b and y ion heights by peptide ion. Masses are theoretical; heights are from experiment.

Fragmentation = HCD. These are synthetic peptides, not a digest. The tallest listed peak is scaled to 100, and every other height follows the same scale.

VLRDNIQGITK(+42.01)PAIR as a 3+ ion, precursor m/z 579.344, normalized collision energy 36
727.446 [100] (y6+); 456.293 [87] (y4+); 897.552 [82] (y8+); 598.331 [55] (b5+); 896.495 [50] (b8+)
711.415 [27] (b6+); 626.398 [26] (y5+); 175.119 [19] (y1+); 839.473 [12] (b7+); 840.530 [12] (y7+)
1025.610 [10] (y9+); 228.650 [7] (y4++); 1009.579 [7] (b9+); 484.288 [6] (b4+); 1110.627 [5] (b10+)
313.703 [4] (y5++); 359.240 [4] (y3+); 448.751 [4] (b8++); 288.203 [3] (y2+); 369.261 [3] (b3+)
356.211 [2] (b6++); 364.227 [2] (y6++); 762.436 [2] (y13++); 818.978 [2] (y14++); 213.160 [1] (b2+)
299.669 [1] (b5++)

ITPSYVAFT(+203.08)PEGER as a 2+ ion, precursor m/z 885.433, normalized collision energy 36
587.278 [100] (y5+); 1109.511 [64] (y8+); 361.183 [63] (y3+); 1208.579 [41] (y9+); 175.119 [34] (y1+)
1038.474 [33] (y7+); 215.139 [26] (b2+); 1555.728 [19] (y12+); 891.405 [17] (y6+); 1371.643 [12] (y10+)
1458.675 [9] (y11+); 304.162 [2] (y2+); 562.287 [2] (b5+); 879.461 [2] (b8+); 399.224 [1] (b4+)
661.356 [1] (b6+); 732.393 [1] (b7+); 1409.683 [1] (b11+)

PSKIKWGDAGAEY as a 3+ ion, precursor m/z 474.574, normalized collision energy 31
182.081 [100] (y1+); 556.298 [30] (b11++); 520.780 [18] (b10++); 620.820 [12] (b12++); 313.187 [10] (b3+)
426.271 [10] (b4+); 185.092 [9] (b2+); 157.097 [8] (b3++); 492.269 [5] (b9++); 456.751 [3] (b8++)
554.366 [3] (b5+); 1111.589 [3] (b11+); 1040.552 [2] (b10+); 311.124 [1] (y2+); 740.445 [1] (b6+)
912.494 [1] (b8+); 983.531 [1] (b9+)

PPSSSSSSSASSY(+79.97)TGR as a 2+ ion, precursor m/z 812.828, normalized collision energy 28
764.302 [100] (y15++); 804.337 [64] (b9+); 995.383 [20] (y9+); 1430.543 [18] (y14+); 750.282 [17] (y6+)
1169.447 [17] (y11+); 1343.511 [14] (y13+); 1082.415 [13] (y10+); 821.319 [12] (y7+); 1256.479 [12] (y12+)
908.351 [11] (y8+); 1527.596 [11] (y15+); 663.250 [8] (y5+); 282.145 [6] (b3+); 875.374 [6] (b10+)
630.273 [5] (b7+); 333.188 [4] (y3+); 369.177 [4] (b4+); 456.209 [4] (b5+); 543.241 [4] (b6+)
576.218 [4] (y4+); 175.119 [3] (y1+); 232.140 [3] (y2+); 195.113 [2] (b2+)

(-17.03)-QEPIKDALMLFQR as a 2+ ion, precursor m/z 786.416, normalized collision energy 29
993.519 [100] (y8+); 666.379 [89] (y11++); 694.370 [63] (y5+); 561.310 [57] (y9++); 878.492 [57] (y7+)
338.135 [37] (b3+); 1121.614 [36] (y9+); 807.455 [34] (y6+); 450.246 [27] (y3+); 563.330 [25] (y4+)
1122.586 [17] (b10+); 175.119 [14] (y1+); 765.378 [12] (b7+); 303.178 [11] (y2+); 451.219 [9] (b4+)
1234.698 [5] (y10+); 579.314 [3] (b5+); 617.852 [3] (y10++); 1009.502 [3] (b9+); 241.082 [2] (b2+)
1397.713 [2] (b12+); 1269.655 [1] (b11+); 1331.750 [1] (y11+)

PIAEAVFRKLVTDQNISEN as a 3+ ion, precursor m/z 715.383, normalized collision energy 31
133.061 [100] (y1+); 841.965 [76] (b15++); 211.144 [41] (b2+); 967.503 [28] (y17++); 349.135 [27] (y3+)
884.499 [26] (b8+); 898.507 [25] (b16++); 720.914 [21] (b13++); 282.181 [19] (b3+); 482.261 [17] (b5+)
784.943 [17] (b14++); 1006.544 [17] (b18++); 411.224 [16] (b4+); 262.103 [14] (y2+); 942.023 [13] (b17++)
581.329 [12] (b6+); 728.398 [10] (b7+); 612.877 [8] (b11++); 462.219 [6] (y4+); 563.343 [6] (b10++)
1024.045 [6] (y18++); 1125.678 [6] (b10+); 1224.746 [5] (b11+); 867.463 [4] (y15++); 931.984 [4] (y16++)
506.801 [3] (b9++); 663.401 [3] (b12++); 704.321 [3] (y6+); 442.753 [2] (b8++)

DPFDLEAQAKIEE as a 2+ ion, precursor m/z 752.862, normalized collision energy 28
475.182 [100] (b4+); 360.155 [57] (b3+); 588.266 [50] (b5+); 917.457 [47] (y8+); 213.087 [42] (b2+)
788.415 [42] (y7+); 1145.568 [35] (y10+); 518.282 [34] (y4+); 589.319 [34] (y5+); 717.309 [32] (b6+)
987.442 [32] (b9+); 1030.542 [27] (y9+); 916.405 [18] (b8+); 277.103 [17] (y2+); 1228.621 [17] (b11+)
148.060 [16] (y1+); 679.335 [15] (b12++); 695.348 [13] (y12++); 390.187 [12] (y3+); 614.814 [11] (b11++)
1292.637 [10] (y11+); 1115.537 [9] (b10+); 558.272 [8] (b10++); 1357.663 [2] (b12+); 515.774 [1] (y9++)
573.288 [1] (y10++)

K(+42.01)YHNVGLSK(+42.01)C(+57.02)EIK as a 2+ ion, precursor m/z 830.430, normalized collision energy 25
663.845 [100] (y11++); 976.513 [63] (y8+); 684.346 [43] (b5+); 1189.625 [40] (y10+); 471.235 [37] (b3+)
260.197 [27] (y2+); 806.408 [27] (y6+); 585.278 [26] (b4+); 854.452 [14] (b7+); 745.377 [13] (y12++)
1075.582 [13] (y9+); 1326.683 [11] (y11+); 741.368 [10] (b6+); 147.113 [9] (y1+); 549.270 [9] (y4+)
700.835 [9] (b11++); 941.484 [8] (b8+)